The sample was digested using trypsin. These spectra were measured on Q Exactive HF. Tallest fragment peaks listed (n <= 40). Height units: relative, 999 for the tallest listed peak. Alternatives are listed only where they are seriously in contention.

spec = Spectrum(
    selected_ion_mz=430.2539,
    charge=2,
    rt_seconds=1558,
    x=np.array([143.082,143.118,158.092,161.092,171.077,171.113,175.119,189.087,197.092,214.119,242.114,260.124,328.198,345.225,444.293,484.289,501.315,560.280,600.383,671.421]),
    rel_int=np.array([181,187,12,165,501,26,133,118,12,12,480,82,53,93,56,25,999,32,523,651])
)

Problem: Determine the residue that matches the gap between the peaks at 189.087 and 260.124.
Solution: With a residue mass of 71.037, alanine (A) matches the gap of 71.037.

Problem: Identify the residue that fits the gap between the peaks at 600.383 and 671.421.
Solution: They sit 71.038 apart, and that matches alanine (A) (residue mass 71.037).

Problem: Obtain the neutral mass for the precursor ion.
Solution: First m/z − 1.00728, then × 2: 858.493 Da.

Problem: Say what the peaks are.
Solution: y1 (175.119) | y3 (345.225) | y4 (444.293) | y5 (501.315) | y6 (600.383) | y7 (671.421) | b2 (189.087) | b3 (260.124) | y1-17 (158.092) | y3-17 (328.198) | y5-17 (484.289) | b2-18 (171.077) | b3-18 (242.114) | a2 (161.092) | int(AV-28) (143.118) | int(AV) (171.113) | int(GVG) (214.119)

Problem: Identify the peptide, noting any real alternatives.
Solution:
- STAVGVGIR [confident, 99%]

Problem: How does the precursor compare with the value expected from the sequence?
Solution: With a calculated m/z of 430.2534, the error comes to +1.1 ppm.

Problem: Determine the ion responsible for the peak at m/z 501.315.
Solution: Identity of m/z 501.315: y5 - the last 5 residues (GVGIR), charge 1+.